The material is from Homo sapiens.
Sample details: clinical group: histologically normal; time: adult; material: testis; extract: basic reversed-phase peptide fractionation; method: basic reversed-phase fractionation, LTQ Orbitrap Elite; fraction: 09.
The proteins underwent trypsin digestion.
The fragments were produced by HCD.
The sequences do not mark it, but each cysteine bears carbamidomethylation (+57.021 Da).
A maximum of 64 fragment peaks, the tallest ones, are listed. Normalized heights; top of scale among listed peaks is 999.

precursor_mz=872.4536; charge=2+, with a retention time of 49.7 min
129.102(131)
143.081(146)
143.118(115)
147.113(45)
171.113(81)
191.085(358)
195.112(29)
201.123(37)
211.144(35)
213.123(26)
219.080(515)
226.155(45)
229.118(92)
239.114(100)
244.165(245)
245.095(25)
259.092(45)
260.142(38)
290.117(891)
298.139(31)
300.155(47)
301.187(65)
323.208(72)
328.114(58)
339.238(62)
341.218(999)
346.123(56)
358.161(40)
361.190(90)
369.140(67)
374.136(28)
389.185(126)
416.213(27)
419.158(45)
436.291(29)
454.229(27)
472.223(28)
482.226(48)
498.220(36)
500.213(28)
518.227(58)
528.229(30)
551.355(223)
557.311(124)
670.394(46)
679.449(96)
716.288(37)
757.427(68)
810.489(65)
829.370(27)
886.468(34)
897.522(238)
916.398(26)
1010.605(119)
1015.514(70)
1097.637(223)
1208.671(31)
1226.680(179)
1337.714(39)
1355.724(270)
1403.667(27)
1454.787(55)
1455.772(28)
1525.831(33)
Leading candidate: SMAVEESISMKPLPPK
Confidence: very high
Modified residues: none | Formula: C76H130N18O24S2 | Precursor error: -1.2 ppm | Backbone bonds with an ion: 13 of 15 | Source protein: Acrosomal protein KIAA1210 (KIAA1210, Q9ULL0) | Location: 969-984 | Observed mass: 1742.893 Da
Interpreted peaks:
y3: 341.218
b3: 290.117
b2: 219.080
a2: 191.085
y12: 1355.724
y2: 244.165
y8: 897.522
y10: 1097.637
y5: 551.355
y11: 1226.680
y1-H2O: 129.102
b4: 389.185
y9: 1010.605
internal AV-CO: 143.118
y6: 679.449
internal VE: 229.118
a4: 361.190
internal AV: 171.113
y3-H2O: 323.208
y7: 810.489
internal KPL: 339.238
b5: 518.227
internal EES-H2O: 328.114
internal EES: 346.123
y13: 1454.787
internal AVE: 300.155
y2-H2O: 226.155
internal EE: 259.092
y1: 147.113
internal VEE: 358.161
y12-H2O: 1337.714
internal MK: 260.142
internal SI: 201.123
b7-H2O: 716.288
internal PL: 211.144
y14: 1525.831
y11-H2O: 1208.671
y4-H2O: 436.291
internal PP: 195.112
b5-H2O: 500.213
b8-H2O: 829.370
b9-H2O: 916.398